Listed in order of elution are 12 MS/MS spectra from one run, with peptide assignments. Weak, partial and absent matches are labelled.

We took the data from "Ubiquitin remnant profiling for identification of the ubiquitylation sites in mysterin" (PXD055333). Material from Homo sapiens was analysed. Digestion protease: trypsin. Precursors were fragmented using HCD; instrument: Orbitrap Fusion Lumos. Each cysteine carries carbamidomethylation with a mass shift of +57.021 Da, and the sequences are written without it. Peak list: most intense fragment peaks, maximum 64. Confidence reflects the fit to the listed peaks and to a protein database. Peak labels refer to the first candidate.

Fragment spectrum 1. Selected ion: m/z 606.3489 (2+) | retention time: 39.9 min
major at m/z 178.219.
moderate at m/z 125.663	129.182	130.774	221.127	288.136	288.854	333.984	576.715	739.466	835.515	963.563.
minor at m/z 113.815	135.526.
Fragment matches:
835.515,y6
963.563,y8 +GA
288.136,b3-H2O
221.127,a2
Peptide: FTGAPLK[+114.0429]VHK (55%)

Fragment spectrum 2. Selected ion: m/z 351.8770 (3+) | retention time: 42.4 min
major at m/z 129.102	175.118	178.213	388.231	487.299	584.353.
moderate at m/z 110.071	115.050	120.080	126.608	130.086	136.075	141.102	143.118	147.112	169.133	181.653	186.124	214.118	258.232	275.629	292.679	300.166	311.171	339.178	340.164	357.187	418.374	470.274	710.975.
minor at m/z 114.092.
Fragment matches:
175.118,y1 +R
388.231,y3 +NV
487.299,y4 +V
584.353,y5 +P
292.679,y5 2+
357.187,b2 +K[+114.0429]N
470.274,b3 +L
339.178,b2-H2O
340.164,b2-NH3
186.124,int VN-CO
214.118,int VN
311.171,int PVN
Peptide: K[+114.0429]NLPVNVR (99%)
Explained intensity: 55% | Bond coverage: 5 of 7 | Taxon: Homo sapiens | Stretches of unproven order: K1-N2, N6-V7

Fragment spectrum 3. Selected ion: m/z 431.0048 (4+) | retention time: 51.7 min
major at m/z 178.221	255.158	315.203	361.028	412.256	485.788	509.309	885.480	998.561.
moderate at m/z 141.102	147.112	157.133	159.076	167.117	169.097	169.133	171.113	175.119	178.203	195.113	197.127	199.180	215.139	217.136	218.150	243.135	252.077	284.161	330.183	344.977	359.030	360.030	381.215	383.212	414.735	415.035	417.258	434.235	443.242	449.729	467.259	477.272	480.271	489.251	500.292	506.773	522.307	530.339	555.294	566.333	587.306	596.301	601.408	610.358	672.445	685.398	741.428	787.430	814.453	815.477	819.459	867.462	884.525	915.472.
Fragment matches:
147.112,y1 +K
218.150,y2 +A
315.203,y3 +P
412.256,y4 +P
509.309,y5 +P
255.158,y5 2+
610.358,y6 +T
330.183,b4
685.398,b6 +K[+114.0429]L
814.453,b7 +E
885.480,b8 +A
443.242,b8 2+
998.561,b9 +I
555.294,b5-NH3
867.462,b8-H2O
434.235,b8-H2O 2+
141.102,int PA-CO
167.117,int PP-CO
169.097,int PA
195.113,int PP
197.127,int IT-H2O
215.139,int IT
243.135,int LE
Peptide: GSKGK[+114.0429]LEAIITPPPAK (55%) / GSK[+114.0429]GKLEAIITPPPAK (45%)
Taxon: Homo sapiens

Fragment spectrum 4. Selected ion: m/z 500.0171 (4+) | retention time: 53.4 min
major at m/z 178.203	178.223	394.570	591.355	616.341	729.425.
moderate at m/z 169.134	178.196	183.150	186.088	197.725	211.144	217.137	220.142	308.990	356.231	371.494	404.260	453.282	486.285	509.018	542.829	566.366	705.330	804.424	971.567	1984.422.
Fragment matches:
404.260,y3 +TKR
616.341,y5 +PD
729.425,y6 +L
971.567,y7 +K[+114.0429]
486.285,y7 2+
542.829,y8 2+ +L
591.355,y9 2+ +P
394.570,y9 3+
804.424,y13-NH3 2+
217.137,a2
183.150,int PL-CO
186.088,int GQ
211.144,int PL
356.231,int LK[+114.0429]
453.282,int PLK[+114.0429]
566.366,int PLK[+114.0429]L
Peptide: IMQEEGQPLK[+114.0429]LPDTKR (90%)
Explained intensity: 67% | Bond coverage: 6 of 15 | Taxon: Homo sapiens | Stretches of unproven order: I1-Q7, P12-D13, T14-R16

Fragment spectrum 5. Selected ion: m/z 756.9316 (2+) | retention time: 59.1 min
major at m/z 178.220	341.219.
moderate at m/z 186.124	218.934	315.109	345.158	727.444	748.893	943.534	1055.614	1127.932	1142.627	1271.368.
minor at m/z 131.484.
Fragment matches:
727.444,y6
1055.614,y9 +LTN
345.158,b3 +NVM
186.124,a2
Peptide: NVMILTNPVAAK[+114.0429]K (85%)
Explained intensity: 17% | Bond coverage: 3 of 12 | Taxon: Homo sapiens | Stretches of unproven order: N1-M3, L5-N7, P8-K13

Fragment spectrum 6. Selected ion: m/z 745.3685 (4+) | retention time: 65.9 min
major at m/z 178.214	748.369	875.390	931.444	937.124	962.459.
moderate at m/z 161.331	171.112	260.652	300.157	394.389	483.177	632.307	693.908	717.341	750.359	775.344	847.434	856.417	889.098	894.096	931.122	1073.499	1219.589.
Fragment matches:
748.369,y6
847.434,y7 +V
962.459,y8 +D
717.341,y12 2+
875.390,y15 2+ +SND
171.112,b2 +AV
300.157,b3 +E
1073.499,y9-NH3
Peptide: AVEILK[+114.0429]DAFKSNDSQQQDVSEFTHK (50%) / AVEILKDAFK[+114.0429]SNDSQQQDVSEFTHK (40%)
Taxon: Homo sapiens

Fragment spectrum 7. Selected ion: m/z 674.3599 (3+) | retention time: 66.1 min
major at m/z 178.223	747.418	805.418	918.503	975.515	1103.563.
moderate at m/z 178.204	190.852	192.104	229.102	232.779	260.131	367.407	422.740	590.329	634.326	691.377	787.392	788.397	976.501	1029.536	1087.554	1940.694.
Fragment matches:
590.329,y4
691.377,y5 +T
805.418,y6 +N
918.503,y7 +I
634.326,b5
747.418,b6 +L
422.740,b7 2+ +P
975.515,b8 +M
1103.563,b9 +Q
788.397,y6-NH3
1029.536,y8-NH3
229.102,int PM
Peptide: KPFNFLPMQINTNK[+114.0429]SK (98%)
Explained intensity: 58% | Bond coverage: 8 of 15 | Taxon: Homo sapiens | Stretches of unproven order: K1-F5, N13-K16

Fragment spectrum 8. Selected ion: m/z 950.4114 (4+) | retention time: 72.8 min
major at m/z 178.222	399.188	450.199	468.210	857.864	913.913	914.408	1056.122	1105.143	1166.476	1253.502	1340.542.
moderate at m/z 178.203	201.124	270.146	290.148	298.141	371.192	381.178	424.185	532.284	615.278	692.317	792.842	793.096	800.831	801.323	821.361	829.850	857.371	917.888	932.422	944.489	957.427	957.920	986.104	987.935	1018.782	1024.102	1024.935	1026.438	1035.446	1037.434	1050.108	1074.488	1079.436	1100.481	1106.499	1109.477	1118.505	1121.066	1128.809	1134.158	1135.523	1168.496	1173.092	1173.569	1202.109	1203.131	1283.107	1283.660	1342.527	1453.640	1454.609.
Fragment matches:
290.148,y2 +DR
532.284,y3 +K[+114.0429]
692.317,y4 +C
821.361,y5 +E
1079.436,y7 +EE
1166.476,y8 +S
1253.502,y9 +S
1340.542,y10 +S
1453.640,y11 +L
1024.935,y16 2+
1056.122,y26 3+
1105.143,y27 3+ +F
1134.158,y28 3+ +S
298.141,b3 +[-17.0265]-QSV
399.188,b4 +T
381.178,b4-H2O
468.210,b5-H2O
615.278,b6-H2O
270.146,a3
371.192,a4
201.124,int VT
Peptide: [-17.0265]-QSVTSFPDADAFHHQVHDDDLLSSSEEECK[+114.0429]DR (90%)
Explained intensity: 42% | Bond coverage: 14 of 31 | Taxon: Homo sapiens | Stretches of unproven order: Q1-V3, P7-V16, H17-L21, D31-R32

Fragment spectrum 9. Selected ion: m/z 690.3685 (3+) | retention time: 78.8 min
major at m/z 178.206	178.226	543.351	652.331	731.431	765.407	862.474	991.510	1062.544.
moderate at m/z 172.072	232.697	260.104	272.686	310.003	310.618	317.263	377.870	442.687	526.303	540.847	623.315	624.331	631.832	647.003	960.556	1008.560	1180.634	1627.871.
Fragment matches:
543.351,y5
731.431,y7 +ST
862.474,y8 +M
991.510,y9 +E
1062.544,y10 +A
172.072,b2 +GN
652.331,b6
765.407,b7 +L
624.331,a6
Peptide: GNLMHVLK[+114.0429]AEMSTPLSVK (90%)
Explained intensity: 43% | Bond coverage: 8 of 17 | Taxon: Homo sapiens | Stretches of unproven order: G1-N2, L3-V6, S12-T13, P14-K18

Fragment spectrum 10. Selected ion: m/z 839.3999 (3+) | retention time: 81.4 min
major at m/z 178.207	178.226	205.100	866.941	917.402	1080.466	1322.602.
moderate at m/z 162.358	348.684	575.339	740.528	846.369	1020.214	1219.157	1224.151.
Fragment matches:
846.369,y6
917.402,y7 +A
1080.466,y8 +Y
1322.602,y9 +K[+114.0429]
866.941,y13 2+
Peptide: TM[+15.9949]GVMFTPLTVK[+114.0429]YAYYDTER (45%) / TMGVM[+15.9949]FTPLTVK[+114.0429]YAYYDTER (45%)
Taxon: Homo sapiens

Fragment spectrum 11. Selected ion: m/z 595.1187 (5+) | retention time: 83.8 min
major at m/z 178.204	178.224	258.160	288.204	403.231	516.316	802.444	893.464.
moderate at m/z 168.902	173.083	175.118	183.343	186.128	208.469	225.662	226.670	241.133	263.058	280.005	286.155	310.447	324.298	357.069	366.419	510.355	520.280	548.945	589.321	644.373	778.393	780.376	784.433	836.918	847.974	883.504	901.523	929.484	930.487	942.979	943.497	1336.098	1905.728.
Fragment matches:
175.118,y1 +R
288.204,y2 +L
403.231,y3 +D
516.316,y4 +I
644.373,y5 +Q
802.444,y7 +GT
286.155,b2 +WV
784.433,y7-H2O
883.504,y8-H2O
258.160,a2
Peptide: WVPEITHHCPK[+114.0429]TPFLLVGTQIDLR (90%)
Explained intensity: 36% | Bond coverage: 7 of 23 | Taxon: Homo sapiens | Stretches of unproven order: W1-V2, P3-V17, G18-T19

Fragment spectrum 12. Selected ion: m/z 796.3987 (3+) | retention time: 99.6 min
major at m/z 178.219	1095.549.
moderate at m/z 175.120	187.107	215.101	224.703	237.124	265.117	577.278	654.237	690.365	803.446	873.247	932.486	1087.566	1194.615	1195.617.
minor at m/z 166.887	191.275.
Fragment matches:
175.120,y1 +R
577.278,y4 +ELC
690.365,y5 +L
803.446,y6 +I
932.486,y7 +E
1095.549,y8 +Y
1194.615,y9 +V
215.101,b2 +DV
187.107,a2
237.124,int TY-CO
265.117,int TY
1195.617,y9 isotope
Peptide: DVTYLTEEK[+114.0429]VYEILELCR (90%)
Explained intensity: 57% | Bond coverage: 8 of 17 | Taxon: Homo sapiens | Stretches of unproven order: D1-V2, T3-K9, E15-C17